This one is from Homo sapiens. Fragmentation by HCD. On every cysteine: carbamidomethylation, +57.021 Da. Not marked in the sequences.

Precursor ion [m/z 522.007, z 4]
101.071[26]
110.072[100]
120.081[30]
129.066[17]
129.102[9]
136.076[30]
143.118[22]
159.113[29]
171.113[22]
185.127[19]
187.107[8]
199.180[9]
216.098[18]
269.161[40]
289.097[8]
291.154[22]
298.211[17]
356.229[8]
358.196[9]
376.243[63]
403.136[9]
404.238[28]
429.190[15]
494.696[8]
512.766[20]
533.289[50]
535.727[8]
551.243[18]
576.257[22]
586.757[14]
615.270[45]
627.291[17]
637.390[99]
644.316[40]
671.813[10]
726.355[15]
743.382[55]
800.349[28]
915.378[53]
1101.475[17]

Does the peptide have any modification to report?
No reportable modification.

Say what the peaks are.
- y2 +HL, 269.161
- y3 +C, 429.190
- y4 +F, 576.257
- y6 +SH, 800.349
- y7 +D, 915.378
- y9 +SV, 1101.475
- y9(2+), 551.243
- y10(2+) +A, 586.757
- y11(2+) +G, 615.270
- y12(2+) +I, 671.813
- b3 +KLN, 356.229
- b5 +CQ, 644.316
- b6 +V, 743.382
- b5-NH3, 627.291
- b6-NH3, 726.355
- GA internal, 129.066
- IG-CO internal, 143.118
- SV-CO internal, 159.113
- IG internal, 171.113
- SV internal, 187.107
- GAS internal, 216.098
- CQ internal, 289.097
- NCQ internal, 403.136
- Q immonium, 101.071
- H immonium, 110.072
- F immonium, 120.081

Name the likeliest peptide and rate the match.
* KLNCQVIGASVDSHFCHL: confident, 99%

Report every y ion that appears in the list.
y2, y3, y4, y6, y7, y9, y10, y11 and y12.

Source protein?
Peroxiredoxin-1 (PRDX1, Q06830), residues 68 to 85.

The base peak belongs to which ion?
Peak m/z 110.072 -> H immonium: the immonium ion of histidine.